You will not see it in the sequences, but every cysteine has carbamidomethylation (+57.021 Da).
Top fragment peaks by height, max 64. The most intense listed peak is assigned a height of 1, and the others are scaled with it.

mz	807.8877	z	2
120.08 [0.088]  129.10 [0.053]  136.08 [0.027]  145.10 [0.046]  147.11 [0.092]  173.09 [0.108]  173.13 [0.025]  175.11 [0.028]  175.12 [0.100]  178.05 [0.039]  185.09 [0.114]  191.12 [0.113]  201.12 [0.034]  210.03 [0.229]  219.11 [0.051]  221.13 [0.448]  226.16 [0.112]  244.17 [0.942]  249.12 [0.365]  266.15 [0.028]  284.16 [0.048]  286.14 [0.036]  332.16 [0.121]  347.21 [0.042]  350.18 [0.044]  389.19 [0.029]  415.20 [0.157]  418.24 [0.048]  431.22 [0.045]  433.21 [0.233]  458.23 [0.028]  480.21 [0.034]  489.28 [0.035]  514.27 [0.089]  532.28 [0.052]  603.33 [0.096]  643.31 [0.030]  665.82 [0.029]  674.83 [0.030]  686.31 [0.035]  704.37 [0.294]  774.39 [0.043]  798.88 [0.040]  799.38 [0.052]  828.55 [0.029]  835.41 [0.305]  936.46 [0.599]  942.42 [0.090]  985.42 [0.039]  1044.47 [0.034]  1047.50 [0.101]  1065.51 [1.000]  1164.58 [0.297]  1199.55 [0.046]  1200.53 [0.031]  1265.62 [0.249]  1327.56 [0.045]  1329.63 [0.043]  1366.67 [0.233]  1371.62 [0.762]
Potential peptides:
#1 TFTTVETMTNAATAR, 90%
Modified residues: none
Chemical formula: C67H111N19O25S
Calculated monoisotopic mass: 1613.7719 Da
Explained intensity: 58%
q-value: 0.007
Annotation: 120.08 is Imm-F | 145.10 is int AT-CO | 173.09 is int AT | 173.13 is int TV-CO | 175.12 is y1 | 201.12 is int TV | 221.13 is a2 | 249.12 is b2 | 332.16 is b3-H2O | 347.21 is y3 | 350.18 is b3 | 418.24 is y4 | 433.21 is b4-H2O | 489.28 is y5 | 532.28 is b5-H2O | 603.33 is y6 | 674.83 is y13-H2O(2+) | 704.37 is y7 | 799.38 is parent-NH3(2+) | 835.41 is y8 | 936.46 is y9 | 1047.50 is y10-H2O | 1065.51 is y10 | 1164.58 is y11 | 1265.62 is y12 | 1366.67 is y13

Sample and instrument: The digesting enzyme was trypsin. MS used: Q Exactive.